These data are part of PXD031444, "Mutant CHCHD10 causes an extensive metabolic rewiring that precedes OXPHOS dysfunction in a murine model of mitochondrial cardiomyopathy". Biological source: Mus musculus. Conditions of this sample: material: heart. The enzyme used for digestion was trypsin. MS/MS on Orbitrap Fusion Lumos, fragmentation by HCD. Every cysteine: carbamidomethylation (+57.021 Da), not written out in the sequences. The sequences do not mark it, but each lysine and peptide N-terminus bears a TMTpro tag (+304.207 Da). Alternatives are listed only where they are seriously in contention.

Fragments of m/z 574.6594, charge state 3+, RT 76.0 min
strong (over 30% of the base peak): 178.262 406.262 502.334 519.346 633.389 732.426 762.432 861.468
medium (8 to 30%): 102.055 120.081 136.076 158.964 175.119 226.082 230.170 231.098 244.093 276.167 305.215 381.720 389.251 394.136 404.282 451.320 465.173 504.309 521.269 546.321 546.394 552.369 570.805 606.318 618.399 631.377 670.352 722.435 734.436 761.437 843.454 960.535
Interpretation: TINEVETQ(+0.98)ILTR (99%)
Error: +1.9 ppm
Intensity explained: 64%
Bond coverage: 11 of 11
Protein: Alpha-actinin-2 (Actn2, Q9JI91)
Order taken from the database: none
Interpreted peaks: 175.119: y1 +R, 276.167: y2 +T, 389.251: y3 +L, 502.334: y4 +I, 631.377: y5 +Q(+0.98), 732.426: y6 +T, 861.468: y7 +E, 960.535: y8 +V, 406.262: b1 +T, 519.346: b2 +I, 633.389: b3 +N, 762.432: b4 +E, 843.454: y7-H2O, 734.436: a4, 226.082: int(NE-H2O), 231.098: int(ET), 244.093: int(NE), 102.055: imm(E), 305.215: tag ion